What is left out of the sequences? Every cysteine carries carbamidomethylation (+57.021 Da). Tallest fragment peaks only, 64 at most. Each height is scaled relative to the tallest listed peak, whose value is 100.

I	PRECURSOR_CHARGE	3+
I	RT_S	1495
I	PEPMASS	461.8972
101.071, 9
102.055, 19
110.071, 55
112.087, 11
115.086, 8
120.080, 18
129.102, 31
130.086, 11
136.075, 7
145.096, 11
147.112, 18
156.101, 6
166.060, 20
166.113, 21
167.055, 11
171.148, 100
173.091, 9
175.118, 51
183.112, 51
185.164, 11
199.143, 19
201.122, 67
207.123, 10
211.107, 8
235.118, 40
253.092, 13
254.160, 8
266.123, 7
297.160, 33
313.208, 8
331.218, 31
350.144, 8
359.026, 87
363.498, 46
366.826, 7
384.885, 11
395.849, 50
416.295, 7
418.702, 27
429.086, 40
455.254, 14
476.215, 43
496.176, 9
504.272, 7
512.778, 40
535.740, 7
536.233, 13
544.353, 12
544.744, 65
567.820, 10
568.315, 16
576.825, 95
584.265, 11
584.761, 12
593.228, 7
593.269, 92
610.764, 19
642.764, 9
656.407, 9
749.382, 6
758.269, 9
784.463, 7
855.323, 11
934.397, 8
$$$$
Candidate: VVPHDQDFDRR
Estimated confidence: confident, 99%
Also possible: none in contention
Mods: none | Chemical formula: C59H90N20O19 | Monoisotopic mass: 1382.6691 Da | Precursor error: +0.5 ppm | Matched intensity: 49% | Bonds covered: 7 of 10 | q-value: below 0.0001 | Protein's organism: Sparus aurata | Measured neutral mass: 1382.670 Da | Order not shown by the fragments: Q6-D7, F8-D9
Annotated peaks:
175.118 → y1
331.218 → y2
166.113 → y2++
297.160 → y4++
418.702 → y6++
476.215 → y7++
544.744 → y8++
363.498 → y8+++
593.269 → y9++
395.849 → y9+++
199.143 → b2
313.208 → y2-H2O
934.397 → y7-NH3
535.740 → y8-H2O++
536.233 → y8-NH3++
584.265 → y9-H2O++
584.761 → y9-NH3++
171.148 → a2
350.144 → int PHD
496.176 → int HDQD
593.228 → int PHDQD
101.071 → Imm-Q
110.071 → Imm-H
112.087 → Imm-R-NH3
120.080 → Imm-F

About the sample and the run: The sample was prepared from Sparus aurata. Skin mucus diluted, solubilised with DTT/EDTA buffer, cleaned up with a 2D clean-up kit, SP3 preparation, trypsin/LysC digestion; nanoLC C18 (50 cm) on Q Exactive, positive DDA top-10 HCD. Recorded for this sample: material: skin mucus; treatment: hypoxia. Proteolysis: trypsin. The mass spectrometer was Q Exactive.